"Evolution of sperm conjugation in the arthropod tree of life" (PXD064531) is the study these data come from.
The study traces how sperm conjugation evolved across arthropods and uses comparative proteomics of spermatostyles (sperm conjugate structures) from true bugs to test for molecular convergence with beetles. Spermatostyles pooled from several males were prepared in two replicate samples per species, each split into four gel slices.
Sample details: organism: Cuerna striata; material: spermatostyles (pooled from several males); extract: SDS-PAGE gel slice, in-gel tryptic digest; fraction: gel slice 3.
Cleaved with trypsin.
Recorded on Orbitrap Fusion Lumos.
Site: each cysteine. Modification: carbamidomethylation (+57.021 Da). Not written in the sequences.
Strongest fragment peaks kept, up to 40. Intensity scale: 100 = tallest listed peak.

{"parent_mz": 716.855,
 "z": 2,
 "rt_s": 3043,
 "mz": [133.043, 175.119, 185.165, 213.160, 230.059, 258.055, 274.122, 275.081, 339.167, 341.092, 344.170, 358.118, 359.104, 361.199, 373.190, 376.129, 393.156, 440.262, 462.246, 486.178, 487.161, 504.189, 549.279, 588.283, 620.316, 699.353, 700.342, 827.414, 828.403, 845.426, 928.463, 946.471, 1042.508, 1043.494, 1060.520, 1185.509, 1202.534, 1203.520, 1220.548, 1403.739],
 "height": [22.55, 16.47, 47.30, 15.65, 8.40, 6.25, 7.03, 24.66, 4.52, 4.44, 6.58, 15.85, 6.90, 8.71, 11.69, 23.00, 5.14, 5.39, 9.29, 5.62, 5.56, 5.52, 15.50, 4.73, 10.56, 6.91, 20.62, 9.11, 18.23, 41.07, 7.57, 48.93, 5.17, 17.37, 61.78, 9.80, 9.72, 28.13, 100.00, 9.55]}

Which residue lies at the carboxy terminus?
Residue: arginine (R).

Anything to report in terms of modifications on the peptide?
No.

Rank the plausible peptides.
VICNTQPASTWR (99%)

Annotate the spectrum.
133.043	imm C(cam)
175.119	y1
185.165	a2
213.160	b2
274.122	int. IC
275.081	int. CN
344.170	y2-NH3
358.118	int. CNT-H2O
361.199	y2
373.190	b3
376.129	int. CNT
462.246	y3
504.189	int. CNTQ
549.279	y4
588.283	b5
620.316	y5
699.353	y6-H2O
700.342	y6-NH3
827.414	y7-H2O
828.403	y7-NH3
845.426	y7
928.463	y8-H2O
946.471	y8
1042.508	y9-H2O
1043.494	y9-NH3
1060.520	y9
1202.534	y10-H2O
1203.520	y10-NH3
1220.548	y10

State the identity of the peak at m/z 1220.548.
m/z 1220.548 is due to y10, that is, the last 10 residues (CNTQPASTWR), charge 1+.

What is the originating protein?
Enoyl-[acyl-carrier-protein] reductase, mitochondrial (g.20942, A0A1B6EQ08, Cuerna arida), residues 127 to 138.

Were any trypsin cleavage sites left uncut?
None present.